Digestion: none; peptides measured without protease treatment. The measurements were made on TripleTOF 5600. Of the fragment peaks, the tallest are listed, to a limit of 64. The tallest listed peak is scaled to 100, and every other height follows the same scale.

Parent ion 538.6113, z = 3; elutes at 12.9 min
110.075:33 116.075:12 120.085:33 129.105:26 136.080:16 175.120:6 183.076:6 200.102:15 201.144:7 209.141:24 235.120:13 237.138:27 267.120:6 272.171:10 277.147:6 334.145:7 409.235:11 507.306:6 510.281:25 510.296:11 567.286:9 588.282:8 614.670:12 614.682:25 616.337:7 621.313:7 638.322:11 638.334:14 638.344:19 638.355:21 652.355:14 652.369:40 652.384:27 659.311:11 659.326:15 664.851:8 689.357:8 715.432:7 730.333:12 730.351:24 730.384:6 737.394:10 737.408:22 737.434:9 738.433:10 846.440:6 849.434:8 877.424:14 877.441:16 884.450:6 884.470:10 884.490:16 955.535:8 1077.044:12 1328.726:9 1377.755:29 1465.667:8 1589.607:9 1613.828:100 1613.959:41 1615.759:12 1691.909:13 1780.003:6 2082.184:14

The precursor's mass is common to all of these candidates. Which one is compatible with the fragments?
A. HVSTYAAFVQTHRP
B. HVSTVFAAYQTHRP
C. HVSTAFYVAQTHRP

A (HVSTYAAFVQTHRP).

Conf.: confident, 99%
Fragment ions: precursor = 1613.828 | a1 = 110.075 | b2 = 237.138 | y4 = 510.281 | b7 = 730.351 | a2 = 209.141 | y6 = 737.408 | y5 = 638.334 | b8 = 877.424 | y1 = 116.075 | y3 = 409.235 | b6 = 659.311 | y2 = 272.171 | y7 = 884.470 | b5 = 588.282 | y8 = 955.535 | a8 = 849.434 | y12²⁺ = 689.357 | y5-NH3 = 621.313 | y13-NH3²⁺ = 730.384